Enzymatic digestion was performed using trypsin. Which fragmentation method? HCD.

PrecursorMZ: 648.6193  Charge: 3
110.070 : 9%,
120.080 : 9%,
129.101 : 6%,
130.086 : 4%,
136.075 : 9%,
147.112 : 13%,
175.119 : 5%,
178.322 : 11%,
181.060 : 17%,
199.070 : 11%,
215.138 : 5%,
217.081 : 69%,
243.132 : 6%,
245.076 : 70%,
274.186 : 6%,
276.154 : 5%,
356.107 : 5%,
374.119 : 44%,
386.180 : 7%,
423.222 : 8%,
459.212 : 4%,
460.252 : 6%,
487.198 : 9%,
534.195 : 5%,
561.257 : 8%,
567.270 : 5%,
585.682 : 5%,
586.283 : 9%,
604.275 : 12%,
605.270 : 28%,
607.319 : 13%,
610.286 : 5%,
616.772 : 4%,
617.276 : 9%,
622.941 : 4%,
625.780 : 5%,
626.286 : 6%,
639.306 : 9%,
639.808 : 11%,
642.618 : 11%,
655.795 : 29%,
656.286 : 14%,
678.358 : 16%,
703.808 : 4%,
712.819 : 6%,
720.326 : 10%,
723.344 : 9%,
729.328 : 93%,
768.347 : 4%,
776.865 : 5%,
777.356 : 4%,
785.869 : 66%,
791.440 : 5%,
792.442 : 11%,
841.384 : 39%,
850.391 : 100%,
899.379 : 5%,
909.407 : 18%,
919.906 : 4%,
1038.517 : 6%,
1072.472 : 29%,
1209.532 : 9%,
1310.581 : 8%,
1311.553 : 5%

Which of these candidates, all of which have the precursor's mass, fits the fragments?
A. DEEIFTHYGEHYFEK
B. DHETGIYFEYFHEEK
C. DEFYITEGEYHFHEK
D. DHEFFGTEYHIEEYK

Answer A: DEEIFTHYGEHYFEK. Matched b and y ions per candidate: 18 for A, 3 for B, 6 for C and 2 for D.

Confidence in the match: high, 99%
Peak labels:
147.112,y1
276.154,y2
423.222,y3
586.283,y4
723.344,y5
909.407,y7
1072.472,y8
1209.532,y9
605.270,y9^2
1310.581,y10
655.795,y10^2
729.328,y11^2
785.869,y12^2
850.391,y13^2
245.076,b2
374.119,b3
487.198,b4
899.379,b14^2
129.101,y1-H2O
130.086,y1-NH3
720.326,y11-H2O^2
776.865,y12-H2O^2
777.356,y12-NH3^2
841.384,y13-H2O^2
356.107,b3-H2O
217.081,a2
642.618,precursor-H2O^3
215.138,internal EI-CO
243.132,internal EI
386.180,internal FTH
110.070,immonium H
120.080,immonium F
136.075,immonium Y